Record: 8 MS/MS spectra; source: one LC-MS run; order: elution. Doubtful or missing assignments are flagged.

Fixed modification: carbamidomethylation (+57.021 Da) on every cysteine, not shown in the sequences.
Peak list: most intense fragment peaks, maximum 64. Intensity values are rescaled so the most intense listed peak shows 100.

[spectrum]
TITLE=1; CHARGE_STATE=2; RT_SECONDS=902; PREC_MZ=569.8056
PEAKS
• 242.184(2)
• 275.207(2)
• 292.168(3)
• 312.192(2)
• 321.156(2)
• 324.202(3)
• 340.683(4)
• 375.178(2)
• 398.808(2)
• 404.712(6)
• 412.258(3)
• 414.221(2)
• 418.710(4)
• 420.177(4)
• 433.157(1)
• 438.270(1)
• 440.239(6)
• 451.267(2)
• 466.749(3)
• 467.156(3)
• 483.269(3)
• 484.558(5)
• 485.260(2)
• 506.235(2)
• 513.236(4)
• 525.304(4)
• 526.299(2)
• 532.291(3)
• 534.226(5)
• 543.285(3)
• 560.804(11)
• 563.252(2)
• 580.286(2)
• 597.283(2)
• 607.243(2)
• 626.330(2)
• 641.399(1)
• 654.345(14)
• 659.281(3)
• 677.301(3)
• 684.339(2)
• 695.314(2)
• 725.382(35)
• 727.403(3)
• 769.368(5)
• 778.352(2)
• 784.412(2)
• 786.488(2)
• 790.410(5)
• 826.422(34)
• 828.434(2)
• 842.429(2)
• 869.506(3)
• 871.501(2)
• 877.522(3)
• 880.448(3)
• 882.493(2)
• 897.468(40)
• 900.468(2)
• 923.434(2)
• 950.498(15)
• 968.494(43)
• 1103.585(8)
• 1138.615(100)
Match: unknown

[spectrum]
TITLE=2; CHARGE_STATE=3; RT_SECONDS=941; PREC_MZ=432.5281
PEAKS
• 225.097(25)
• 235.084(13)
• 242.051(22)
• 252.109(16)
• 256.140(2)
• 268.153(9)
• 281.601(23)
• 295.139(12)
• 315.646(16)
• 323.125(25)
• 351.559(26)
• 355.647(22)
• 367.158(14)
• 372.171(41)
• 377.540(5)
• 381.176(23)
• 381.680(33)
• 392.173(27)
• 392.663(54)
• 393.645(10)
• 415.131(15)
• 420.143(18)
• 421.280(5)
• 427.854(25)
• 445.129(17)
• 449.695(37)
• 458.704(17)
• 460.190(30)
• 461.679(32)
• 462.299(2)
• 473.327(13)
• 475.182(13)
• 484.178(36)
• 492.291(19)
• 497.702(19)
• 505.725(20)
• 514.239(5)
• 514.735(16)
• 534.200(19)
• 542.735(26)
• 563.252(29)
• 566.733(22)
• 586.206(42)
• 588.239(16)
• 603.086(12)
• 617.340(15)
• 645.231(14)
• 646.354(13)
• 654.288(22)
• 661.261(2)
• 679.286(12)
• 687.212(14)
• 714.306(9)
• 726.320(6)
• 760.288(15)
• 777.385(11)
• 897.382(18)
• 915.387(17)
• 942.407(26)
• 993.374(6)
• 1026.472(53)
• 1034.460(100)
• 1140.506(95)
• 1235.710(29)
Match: none found

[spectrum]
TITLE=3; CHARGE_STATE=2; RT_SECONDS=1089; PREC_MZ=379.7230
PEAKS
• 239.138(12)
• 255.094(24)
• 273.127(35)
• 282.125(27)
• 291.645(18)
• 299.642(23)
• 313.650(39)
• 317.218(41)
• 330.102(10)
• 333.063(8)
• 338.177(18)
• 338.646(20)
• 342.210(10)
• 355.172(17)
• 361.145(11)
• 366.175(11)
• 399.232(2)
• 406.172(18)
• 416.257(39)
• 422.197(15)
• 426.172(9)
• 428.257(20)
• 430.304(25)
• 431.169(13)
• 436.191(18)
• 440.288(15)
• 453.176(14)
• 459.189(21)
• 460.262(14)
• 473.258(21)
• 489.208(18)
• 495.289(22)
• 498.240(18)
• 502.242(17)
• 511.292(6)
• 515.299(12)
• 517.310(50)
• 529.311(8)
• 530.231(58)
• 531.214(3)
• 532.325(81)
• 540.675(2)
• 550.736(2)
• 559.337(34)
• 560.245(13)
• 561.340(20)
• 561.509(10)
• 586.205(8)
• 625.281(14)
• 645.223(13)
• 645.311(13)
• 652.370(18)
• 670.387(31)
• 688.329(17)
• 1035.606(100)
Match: AQELGLK
ID confidence: uncertain
Explained peaks:
| m/z | ion |
|---|---|
| 317.218 | y3 |
| 430.304 | y4 |
| 559.337 | y5 |
| 670.387 | y6-17 |

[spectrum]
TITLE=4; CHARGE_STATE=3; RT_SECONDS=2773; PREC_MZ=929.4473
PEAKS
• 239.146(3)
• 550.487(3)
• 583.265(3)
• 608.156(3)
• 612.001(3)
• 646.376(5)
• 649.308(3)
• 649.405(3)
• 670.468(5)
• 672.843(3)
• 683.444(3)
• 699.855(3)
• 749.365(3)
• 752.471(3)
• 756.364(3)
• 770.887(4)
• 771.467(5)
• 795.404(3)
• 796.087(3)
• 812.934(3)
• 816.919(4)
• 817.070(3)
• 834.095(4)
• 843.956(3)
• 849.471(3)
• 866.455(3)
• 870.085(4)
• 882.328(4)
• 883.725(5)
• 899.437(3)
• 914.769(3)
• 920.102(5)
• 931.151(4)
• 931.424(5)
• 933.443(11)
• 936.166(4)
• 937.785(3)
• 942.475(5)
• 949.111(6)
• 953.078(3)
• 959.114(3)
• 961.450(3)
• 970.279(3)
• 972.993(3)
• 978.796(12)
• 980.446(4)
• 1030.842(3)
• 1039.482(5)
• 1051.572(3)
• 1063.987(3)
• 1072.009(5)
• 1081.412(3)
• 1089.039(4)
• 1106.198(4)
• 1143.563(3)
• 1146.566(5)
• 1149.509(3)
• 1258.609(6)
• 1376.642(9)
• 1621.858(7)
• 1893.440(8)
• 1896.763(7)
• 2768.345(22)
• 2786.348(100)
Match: YKGFDPGASNGAPIGGGIDYGFYPIPR
ID confidence: uncertain
Alternatives: NEPGSITFQADEVNVGYLETEAFKK [outside chance]
The evidence is split between these peptides.
Explained peaks for the first candidate:
| m/z | ion |
|---|---|
| 583.265 | b12^2 |
| 849.471 | y7 |
| 866.455 | y17-18^2 |
| 1621.858 | y15 |
| 2786.348 | prec |

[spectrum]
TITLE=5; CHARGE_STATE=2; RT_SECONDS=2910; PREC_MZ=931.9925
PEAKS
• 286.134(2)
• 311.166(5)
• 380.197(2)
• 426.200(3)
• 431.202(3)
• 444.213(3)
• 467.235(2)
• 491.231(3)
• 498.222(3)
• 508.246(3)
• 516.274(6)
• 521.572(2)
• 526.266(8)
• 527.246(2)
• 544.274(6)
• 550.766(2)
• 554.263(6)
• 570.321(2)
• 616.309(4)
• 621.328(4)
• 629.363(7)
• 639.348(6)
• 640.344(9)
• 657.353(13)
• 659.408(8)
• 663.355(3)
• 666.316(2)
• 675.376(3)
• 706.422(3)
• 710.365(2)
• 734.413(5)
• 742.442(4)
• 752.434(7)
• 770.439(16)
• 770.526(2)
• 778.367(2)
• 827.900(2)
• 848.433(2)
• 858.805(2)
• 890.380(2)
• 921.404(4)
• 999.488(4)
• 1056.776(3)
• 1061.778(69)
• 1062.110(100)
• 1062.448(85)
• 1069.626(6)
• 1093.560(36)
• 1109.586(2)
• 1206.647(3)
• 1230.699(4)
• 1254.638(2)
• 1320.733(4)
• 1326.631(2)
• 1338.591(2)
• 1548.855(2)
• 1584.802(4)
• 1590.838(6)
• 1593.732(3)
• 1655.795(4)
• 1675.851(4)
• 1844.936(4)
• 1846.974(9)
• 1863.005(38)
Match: no confident match

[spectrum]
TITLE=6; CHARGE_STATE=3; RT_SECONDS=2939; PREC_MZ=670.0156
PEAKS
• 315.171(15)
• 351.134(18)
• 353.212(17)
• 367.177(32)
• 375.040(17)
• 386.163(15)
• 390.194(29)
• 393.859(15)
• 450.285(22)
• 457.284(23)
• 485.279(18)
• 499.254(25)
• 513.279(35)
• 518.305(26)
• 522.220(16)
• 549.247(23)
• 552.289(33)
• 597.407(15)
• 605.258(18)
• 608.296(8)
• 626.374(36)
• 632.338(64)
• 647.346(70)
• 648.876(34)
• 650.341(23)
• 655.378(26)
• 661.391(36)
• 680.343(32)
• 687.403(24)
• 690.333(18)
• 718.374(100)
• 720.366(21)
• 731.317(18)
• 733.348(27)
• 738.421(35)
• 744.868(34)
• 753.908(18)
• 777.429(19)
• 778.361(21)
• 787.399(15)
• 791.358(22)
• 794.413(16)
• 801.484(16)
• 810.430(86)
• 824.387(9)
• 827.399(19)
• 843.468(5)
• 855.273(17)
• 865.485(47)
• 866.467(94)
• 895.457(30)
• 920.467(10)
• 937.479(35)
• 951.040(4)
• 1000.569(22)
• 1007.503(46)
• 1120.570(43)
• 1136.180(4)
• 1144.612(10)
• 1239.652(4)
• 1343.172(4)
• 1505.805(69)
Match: EFLLEQQIAAFAEDKQK
ID confidence: favoured
Explained peaks:
| m/z | ion |
|---|---|
| 315.171 | y5-18^2 |
| 485.279 | b4-18 |
| 499.254 | internal LEQQ |
| 552.289 | y10-17^2 |
| 632.338 | b5 |
| 647.346 | y5 |
| 680.343 | y12-17^2 |
| 718.374 | y6 |
| 744.868 | y13-17^2 |
| 866.467 | y15^2 |
| 1007.503 | y9 |

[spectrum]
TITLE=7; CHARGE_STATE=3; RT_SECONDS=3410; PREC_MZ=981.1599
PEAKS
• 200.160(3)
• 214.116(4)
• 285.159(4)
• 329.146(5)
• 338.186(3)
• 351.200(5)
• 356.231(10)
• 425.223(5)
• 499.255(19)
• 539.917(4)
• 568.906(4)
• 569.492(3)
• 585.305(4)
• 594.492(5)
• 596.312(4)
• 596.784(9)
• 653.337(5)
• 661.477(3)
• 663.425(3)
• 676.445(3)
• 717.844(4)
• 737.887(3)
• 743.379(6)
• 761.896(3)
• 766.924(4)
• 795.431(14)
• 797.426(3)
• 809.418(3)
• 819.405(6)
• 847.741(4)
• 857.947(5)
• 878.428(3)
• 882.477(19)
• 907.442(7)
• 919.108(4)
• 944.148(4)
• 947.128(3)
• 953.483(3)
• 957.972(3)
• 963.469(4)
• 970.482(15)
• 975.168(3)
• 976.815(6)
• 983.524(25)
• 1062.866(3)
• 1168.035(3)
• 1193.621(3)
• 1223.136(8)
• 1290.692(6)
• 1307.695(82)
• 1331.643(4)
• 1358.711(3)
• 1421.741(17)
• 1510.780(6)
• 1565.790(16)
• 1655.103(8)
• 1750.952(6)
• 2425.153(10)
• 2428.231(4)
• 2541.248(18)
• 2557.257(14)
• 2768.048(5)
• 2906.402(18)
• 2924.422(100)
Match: not identified

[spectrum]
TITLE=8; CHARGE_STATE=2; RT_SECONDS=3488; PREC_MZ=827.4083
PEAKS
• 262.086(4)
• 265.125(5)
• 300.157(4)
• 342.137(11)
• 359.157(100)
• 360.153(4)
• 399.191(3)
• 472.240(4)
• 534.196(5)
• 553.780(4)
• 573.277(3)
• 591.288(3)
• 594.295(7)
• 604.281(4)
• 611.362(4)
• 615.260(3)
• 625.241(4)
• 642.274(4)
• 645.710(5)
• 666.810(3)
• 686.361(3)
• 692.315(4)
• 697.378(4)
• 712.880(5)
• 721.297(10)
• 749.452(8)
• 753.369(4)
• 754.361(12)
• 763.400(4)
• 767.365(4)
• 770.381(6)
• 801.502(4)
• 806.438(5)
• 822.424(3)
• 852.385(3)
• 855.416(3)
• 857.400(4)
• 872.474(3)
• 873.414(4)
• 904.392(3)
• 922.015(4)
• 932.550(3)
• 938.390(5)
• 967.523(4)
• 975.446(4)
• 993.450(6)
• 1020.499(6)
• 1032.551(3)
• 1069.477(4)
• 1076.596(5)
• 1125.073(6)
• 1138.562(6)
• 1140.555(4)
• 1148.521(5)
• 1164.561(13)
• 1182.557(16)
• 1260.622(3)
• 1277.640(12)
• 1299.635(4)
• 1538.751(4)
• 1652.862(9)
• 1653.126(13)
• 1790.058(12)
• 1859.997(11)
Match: FYTLSDLDNLLPEN
ID confidence: uncertain
Explained peaks:
| m/z | ion |
|---|---|
| 359.157 | y3 |
| 472.240 | y4 |
| 594.295 | b5-18 |
| 1069.477 | b9 |
| 1164.561 | b10-18 |
| 1182.557 | b10 |
| 1277.640 | b11-18 |

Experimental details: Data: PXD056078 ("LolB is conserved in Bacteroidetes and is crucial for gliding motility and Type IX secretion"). Sample species: Flavobacterium johnsoniae. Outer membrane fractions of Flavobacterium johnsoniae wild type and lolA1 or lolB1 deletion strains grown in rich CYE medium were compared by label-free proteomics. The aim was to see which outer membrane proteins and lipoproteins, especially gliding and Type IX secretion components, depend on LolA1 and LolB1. Membranes pelleted by ultracentrifugation, inner membrane solubilized with N-lauroylsarcosine; FASP trypsin digestion; nanoElute2 60 min gradient, C18 25 cm column; timsTOF Pro PASEF; PEAKS label-free quantification. The sample was digested using trypsin. The mass spectrometer used for acquisition was timsTOF Pro.